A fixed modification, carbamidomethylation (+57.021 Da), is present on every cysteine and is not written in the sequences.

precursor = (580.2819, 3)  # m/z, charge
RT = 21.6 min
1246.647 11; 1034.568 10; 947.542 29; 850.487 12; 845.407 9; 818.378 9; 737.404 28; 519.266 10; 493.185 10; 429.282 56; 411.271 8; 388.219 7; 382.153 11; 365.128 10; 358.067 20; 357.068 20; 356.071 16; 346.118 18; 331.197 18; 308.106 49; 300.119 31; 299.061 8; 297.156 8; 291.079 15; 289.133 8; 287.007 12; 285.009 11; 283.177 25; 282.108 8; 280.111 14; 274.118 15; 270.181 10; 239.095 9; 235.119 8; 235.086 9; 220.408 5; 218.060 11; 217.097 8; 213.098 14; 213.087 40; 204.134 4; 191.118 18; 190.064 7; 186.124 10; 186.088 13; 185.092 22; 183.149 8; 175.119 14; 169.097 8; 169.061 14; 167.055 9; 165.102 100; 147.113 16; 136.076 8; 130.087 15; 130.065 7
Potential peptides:
#1 FCGQPDSPLGNHPGKK, probability 98%
PTMs: only the fixed ones; Calculated mass: 1737.8257 Da; Share of listed intensity explained: 40%; Bond coverage: 9 of 15; Organism: Equus caballus; Measured neutral mass: 1737.824 Da
Explained peaks:
130.087 → y1-NH3
147.113 → y1
280.111 → a2
282.108 → PDS-H2O internal
283.177 → PGK internal
300.119 → PDS internal
308.106 → b2
346.118 → CGQ internal
365.128 → b3
411.271 → y4-H2O
429.282 → y4
493.185 → b4
519.266 → PLGNH internal
737.404 → y7
850.487 → y8
947.542 → y9
1034.568 → y10
1246.647 → y12

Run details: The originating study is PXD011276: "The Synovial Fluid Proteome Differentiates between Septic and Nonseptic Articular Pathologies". organism=Equus caballus. Sample conditions: material: synovial fluid; health: osteochondrosis; extract: ProteoMiner low-abundance protein enrichment, on-bead tryptic digest. The protease used was trypsin. What were the spectra measured on? Q Exactive.